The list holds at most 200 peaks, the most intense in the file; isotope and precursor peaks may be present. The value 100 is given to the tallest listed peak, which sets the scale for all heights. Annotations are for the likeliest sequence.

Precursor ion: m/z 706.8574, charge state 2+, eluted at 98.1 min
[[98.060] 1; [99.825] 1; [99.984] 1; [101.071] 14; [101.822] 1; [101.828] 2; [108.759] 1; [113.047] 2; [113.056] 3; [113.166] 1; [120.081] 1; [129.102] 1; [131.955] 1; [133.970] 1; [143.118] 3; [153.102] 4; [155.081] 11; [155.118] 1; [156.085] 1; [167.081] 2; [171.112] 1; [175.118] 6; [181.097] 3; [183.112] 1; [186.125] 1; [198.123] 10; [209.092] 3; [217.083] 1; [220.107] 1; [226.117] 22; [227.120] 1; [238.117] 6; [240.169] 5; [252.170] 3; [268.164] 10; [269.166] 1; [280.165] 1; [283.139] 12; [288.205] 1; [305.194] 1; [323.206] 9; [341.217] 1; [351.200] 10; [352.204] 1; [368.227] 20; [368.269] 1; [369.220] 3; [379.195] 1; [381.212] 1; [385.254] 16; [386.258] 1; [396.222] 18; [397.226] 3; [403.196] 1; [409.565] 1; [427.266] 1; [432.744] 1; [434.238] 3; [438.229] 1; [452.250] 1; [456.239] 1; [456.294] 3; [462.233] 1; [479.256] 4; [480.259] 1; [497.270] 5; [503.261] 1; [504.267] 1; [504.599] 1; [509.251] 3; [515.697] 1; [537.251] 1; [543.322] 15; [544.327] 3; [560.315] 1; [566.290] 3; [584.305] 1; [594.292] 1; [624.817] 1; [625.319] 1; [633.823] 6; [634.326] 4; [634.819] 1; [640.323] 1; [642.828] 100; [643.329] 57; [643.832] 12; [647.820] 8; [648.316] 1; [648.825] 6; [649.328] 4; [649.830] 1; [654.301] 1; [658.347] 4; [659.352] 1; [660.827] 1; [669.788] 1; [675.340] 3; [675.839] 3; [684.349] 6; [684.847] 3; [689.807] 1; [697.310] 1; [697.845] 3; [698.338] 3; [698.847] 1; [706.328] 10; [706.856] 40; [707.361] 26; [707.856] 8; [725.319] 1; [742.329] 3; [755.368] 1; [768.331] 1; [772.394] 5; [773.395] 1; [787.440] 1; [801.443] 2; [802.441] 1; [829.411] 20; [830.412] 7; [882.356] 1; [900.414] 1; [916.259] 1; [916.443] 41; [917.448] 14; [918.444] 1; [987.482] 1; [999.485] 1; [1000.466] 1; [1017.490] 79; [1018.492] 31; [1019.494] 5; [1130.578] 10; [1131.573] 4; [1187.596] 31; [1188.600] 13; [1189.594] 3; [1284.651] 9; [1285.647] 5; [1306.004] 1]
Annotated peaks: a1 = 101.07 | int(GI-28) = 143.12 | int(PG) = 155.08 | int(PG) 13C = 156.09 | int(GI) = 171.11 | y1 = 175.12 | a2 = 198.12 | b2 = 226.12 | b2 13C = 227.12 | int(PGI) = 268.16 | int(PGI) 13C = 269.17 | b3 = 283.14 | y2 = 288.21 | y3-17 = 368.23 | y3 = 385.25 | y3 13C = 386.26 | b4 = 396.22 | b4 13C = 397.23 | y4 = 456.29 | b5-18 = 479.26 | b5-18 13C = 480.26 | b5 = 497.27 | y10^2+ = 509.25 | y5 = 543.32 | y5 13C = 544.33 | b6-18 = 566.29 | b6 = 584.31 | y13-18^2+ = 633.82 | y13-18^2+ 13C = 634.33 | y13^2+ = 642.83 | y13^2+ 13C = 643.33 | y13^2+ 13C2 = 643.83 | y6 = 658.35 | y6 13C = 659.35 | prec-18^2+ = 697.85 | prec-17^2+ = 698.34 | prec^2+ = 706.86 | prec^2+ 13C = 707.36 | b8 = 755.37 | y7 = 772.39 | y7 13C = 773.40 | y8 = 829.41 | y8 13C = 830.41 | y9 = 916.44 | y9 13C = 917.45 | y9 13C2 = 918.44 | y10-18 = 999.49 | y10-17 = 1000.47 | y10 = 1017.49 | y10 13C = 1018.49 | y10 13C2 = 1019.49 | y11 = 1130.58 | y11 13C = 1131.57 | y12 = 1187.60 | y12 13C = 1188.60 | y12 13C2 = 1189.59 | y13 = 1284.65 | y13 13C = 1285.65
Candidate: [+57.0215]-APGITSGNDSAPLR (85%)
Elemental formula: C58H97N19O22
Monoisotopic mass: 1411.7056 Da
Error: -3.8 ppm
Matched intensity: 82%
Bonds covered: 13 of 13
Precursor neutral mass: 1411.700 Da
Residues whose order the peaks leave open: none

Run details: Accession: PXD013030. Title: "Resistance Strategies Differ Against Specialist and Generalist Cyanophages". Sample details: organism: Synechococcus; treatment: cyanophage infection. The peptides result from digestion with trypsin. For these measurements the instrument was Q Exactive and fragmentation was done by HCD.